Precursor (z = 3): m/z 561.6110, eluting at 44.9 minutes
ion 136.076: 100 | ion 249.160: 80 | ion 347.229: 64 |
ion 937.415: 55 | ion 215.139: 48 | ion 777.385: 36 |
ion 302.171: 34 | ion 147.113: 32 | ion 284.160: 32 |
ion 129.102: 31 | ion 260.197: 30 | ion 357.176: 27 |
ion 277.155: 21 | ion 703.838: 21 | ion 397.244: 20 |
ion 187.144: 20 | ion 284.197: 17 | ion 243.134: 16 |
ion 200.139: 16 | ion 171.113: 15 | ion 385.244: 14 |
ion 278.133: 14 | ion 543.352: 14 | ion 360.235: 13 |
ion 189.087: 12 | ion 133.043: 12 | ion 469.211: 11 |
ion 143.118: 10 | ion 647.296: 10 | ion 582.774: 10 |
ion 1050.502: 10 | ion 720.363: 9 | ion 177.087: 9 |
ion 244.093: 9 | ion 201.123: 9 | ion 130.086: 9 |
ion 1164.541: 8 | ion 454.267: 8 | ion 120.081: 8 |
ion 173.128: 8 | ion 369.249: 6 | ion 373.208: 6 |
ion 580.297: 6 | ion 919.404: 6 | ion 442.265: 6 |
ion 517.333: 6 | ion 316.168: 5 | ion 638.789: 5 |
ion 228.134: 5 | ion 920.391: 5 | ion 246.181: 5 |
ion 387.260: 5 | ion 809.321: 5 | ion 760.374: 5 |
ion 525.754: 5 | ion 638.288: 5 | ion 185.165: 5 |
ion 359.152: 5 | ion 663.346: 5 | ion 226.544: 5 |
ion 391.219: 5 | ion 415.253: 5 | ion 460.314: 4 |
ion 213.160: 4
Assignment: YILENIC(+57.02)GGTSN(+0.98)GRK (confidence 95%)
Theoretical neutral mass: 1681.8094 Da
Error: +1.1 ppm
Explained intensity: 61%
Protein match: NADH:ubiquinone oxidoreductase, NADH-binding (51 kD) subunit (Ferpe_0861, H9UBT2)
Residues: 413-427
Species: Fervidobacterium pennivorans
Order not fixed by the main ion series: T10-N12, G13-R14
Matched peaks:
136.08  imm Y
249.16  a2
937.42  y9
215.14  internal LE-CO
777.39  y8
147.11  y1
129.10  y1-H2O
357.18  internal LEN
277.16  b2
703.84  y13++
243.13  internal LE
200.14  internal NI-CO
360.24  y3
189.09  internal TS
133.04  imm C(cam)
469.21  y9++
647.30  y12++
582.77  y11++
1050.50  y10
720.36  y7
244.09  internal EN
130.09  y1-NH3
1164.54  y11
919.40  y9-H2O
638.79  y12-NH3++
228.13  internal NI
920.39  y9-NH3
760.37  y14++
525.75  y10++
638.29  y12-H2O++
663.35  y6

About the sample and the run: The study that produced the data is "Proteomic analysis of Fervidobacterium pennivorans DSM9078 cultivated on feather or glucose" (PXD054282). The analysed material came from Fervidobacterium pennivorans DSM 9078. The study asks which enzymes the thermophilic anaerobe Fervidobacterium pennivorans DSM 9078 uses to degrade chicken feather keratin. Cells were grown with feather or glucose as the sole carbon source, and both the cellular proteome and the exoproteome were analysed by label-free shotgun proteomics. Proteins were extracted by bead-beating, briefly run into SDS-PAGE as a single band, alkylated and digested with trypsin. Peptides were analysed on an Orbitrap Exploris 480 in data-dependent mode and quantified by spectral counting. Sample conditions: strain: DSM 9078; genome: CP003260. Digest: trypsin. Instrument used: Orbitrap Exploris 480.